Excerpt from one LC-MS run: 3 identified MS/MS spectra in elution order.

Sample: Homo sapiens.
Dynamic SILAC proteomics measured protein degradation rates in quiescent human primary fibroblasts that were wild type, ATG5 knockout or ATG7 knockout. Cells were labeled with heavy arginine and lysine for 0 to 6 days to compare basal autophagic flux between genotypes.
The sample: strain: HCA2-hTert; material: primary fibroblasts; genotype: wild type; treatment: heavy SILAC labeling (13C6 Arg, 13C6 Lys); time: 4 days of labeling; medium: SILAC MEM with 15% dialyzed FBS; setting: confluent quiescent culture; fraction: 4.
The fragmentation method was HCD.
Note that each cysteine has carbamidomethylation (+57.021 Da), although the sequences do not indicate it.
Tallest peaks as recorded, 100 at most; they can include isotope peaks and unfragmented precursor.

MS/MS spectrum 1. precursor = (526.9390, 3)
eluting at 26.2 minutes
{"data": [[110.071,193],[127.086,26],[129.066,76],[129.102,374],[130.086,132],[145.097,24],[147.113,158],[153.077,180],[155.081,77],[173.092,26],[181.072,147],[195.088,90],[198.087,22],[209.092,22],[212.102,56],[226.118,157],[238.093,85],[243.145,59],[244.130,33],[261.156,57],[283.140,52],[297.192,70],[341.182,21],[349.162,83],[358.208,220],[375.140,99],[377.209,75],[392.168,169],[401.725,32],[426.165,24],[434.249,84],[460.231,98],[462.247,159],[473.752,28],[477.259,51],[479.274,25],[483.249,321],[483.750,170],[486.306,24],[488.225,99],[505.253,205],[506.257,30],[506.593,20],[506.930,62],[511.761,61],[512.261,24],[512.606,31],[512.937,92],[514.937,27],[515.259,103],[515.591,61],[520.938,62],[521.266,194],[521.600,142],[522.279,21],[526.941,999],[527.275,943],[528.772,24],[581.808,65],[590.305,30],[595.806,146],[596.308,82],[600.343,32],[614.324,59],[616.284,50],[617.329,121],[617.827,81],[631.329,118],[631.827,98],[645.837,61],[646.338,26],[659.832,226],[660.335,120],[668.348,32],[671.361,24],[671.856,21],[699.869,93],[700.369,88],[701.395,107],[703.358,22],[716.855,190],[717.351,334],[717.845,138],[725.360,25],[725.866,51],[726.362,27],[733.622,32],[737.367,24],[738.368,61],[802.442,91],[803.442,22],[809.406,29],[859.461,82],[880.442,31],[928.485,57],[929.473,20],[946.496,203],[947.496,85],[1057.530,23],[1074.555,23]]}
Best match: [+43.0058]-HGPGIQSGTTNKPNK
Confidence: 99%
Organism: Homo sapiens
Interpreted peaks:
y1 +K	147.113
y2 +N	261.156
y3 +P	358.208
y4 +K	486.306
y5 +N	600.343
y6 +T	701.395
y7 +T	802.442
y7²⁺	401.725
y8 +G	859.461
y9 +S	946.496
y9²⁺	473.752
y10 +Q	1074.555
y13²⁺ +PGI	671.361
y14²⁺ +G	699.869
b1 +[+43.0058]-H	181.072
b2 +G	238.093
b4 +PG	392.168
b5 +I	505.253
b13²⁺	659.832
b14²⁺ +N	716.855
y1-H2O	129.102
y1-NH3	130.086
y2-H2O	243.145
y2-NH3	244.130
y3-NH3	341.182
y9-H2O	928.485
y9-NH3	929.473
y10-NH3	1057.530
y10-H2O²⁺	528.772
y12-NH3²⁺	614.324
b6-NH3	616.284
a1	153.077
a5	477.259
p-H2O³⁺	520.938
p-NH3³⁺	521.266
p³⁺	526.941
int. GP-CO	127.086
int. GP	155.081
int. PN	212.102
H immonium	110.071
b5 isotope	506.257
p-NH3³⁺ isotope	521.600
p³⁺ isotope	527.275
b13²⁺ isotope	660.335
y14²⁺ isotope	700.369
y7 isotope	803.442
y9 isotope	947.496

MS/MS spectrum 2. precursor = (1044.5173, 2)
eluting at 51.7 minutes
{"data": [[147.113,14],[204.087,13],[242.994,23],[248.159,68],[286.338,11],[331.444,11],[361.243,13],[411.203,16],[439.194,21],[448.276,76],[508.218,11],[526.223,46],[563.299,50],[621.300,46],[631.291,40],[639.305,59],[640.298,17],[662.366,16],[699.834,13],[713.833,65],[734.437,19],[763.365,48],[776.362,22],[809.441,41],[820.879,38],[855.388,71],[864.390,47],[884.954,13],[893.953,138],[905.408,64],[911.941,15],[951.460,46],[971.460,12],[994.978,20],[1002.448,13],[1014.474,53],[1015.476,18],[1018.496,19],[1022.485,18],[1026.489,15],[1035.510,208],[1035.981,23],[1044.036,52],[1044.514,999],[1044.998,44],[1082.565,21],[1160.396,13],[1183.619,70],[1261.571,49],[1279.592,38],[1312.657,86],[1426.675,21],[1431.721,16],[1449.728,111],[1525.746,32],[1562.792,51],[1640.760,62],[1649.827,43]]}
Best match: VSN[+0.9840]HSLHETSSVFVDSLTK
Confidence: 99%
Organism: Homo sapiens
Interpreted peaks:
y1 +K	147.113
y2 +T	248.159
y3 +L	361.243
y4 +S	448.276
y5 +D	563.299
y6 +V	662.366
y7 +F	809.441
y10 +SSV	1082.565
y11 +T	1183.619
y12 +E	1312.657
y13 +H	1449.728
y14 +L	1562.792
y15 +S	1649.827
y16²⁺ +H	893.953
y17²⁺ +N[+0.9840]	951.460
y18²⁺ +S	994.978
b4	439.194
b5 +S	526.223
b6 +L	639.305
b7 +H	776.362
b8 +E	905.408
b12	1279.592
b12²⁺	640.298
b13 +F	1426.675
b13²⁺	713.833
b14 +V	1525.746
b14²⁺	763.365
b15 +D	1640.760
b15²⁺	820.879
b16²⁺ +S	864.390
b18²⁺ +LT	971.460
y13-H2O	1431.721
y16-H2O²⁺	884.954
b5-H2O	508.218
b6-H2O	621.300
b12-H2O	1261.571
b12-H2O²⁺	631.291
b16-H2O²⁺	855.388
b17-H2O²⁺	911.941
p-H2O²⁺	1035.510
p-NH3²⁺	1035.981
p²⁺	1044.514

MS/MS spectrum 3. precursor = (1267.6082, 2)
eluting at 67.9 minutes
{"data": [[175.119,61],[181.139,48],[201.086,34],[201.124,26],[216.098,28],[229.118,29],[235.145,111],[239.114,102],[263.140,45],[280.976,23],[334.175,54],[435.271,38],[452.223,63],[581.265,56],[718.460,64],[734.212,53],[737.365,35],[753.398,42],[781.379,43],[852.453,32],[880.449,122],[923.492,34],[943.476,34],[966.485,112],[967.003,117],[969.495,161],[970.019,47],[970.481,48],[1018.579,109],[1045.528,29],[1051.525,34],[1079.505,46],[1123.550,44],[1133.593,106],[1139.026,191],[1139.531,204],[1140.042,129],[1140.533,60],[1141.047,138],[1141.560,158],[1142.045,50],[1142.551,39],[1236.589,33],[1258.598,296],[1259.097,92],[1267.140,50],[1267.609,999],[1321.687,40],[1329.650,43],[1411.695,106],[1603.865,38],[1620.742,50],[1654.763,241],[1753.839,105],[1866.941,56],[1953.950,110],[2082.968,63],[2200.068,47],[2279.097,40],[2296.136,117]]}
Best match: HTNVESLVNEYDDNGEGIILFR
Confidence: 99%
Organism: Homo sapiens
Interpreted peaks:
y1 +R	175.119
y3 +LF	435.271
y6 +GII	718.460
y9 +NGE	1018.579
y10 +D	1133.593
y12 +YD	1411.695
y14 +NE	1654.763
y15 +V	1753.839
y16 +L	1866.941
y17 +S	1953.950
y18 +E	2082.968
y20 +NV	2296.136
b2 +HT	239.114
b4 +NV	452.223
b5 +E	581.265
b7 +SL	781.379
b8 +V	880.449
b10 +NE	1123.550
y20-NH3	2279.097
a8	852.453
p-H2O²⁺	1258.598
p²⁺	1267.609
int. SL	201.124
int. TN	216.098
int. VE	229.118
p-H2O²⁺ isotope	1259.097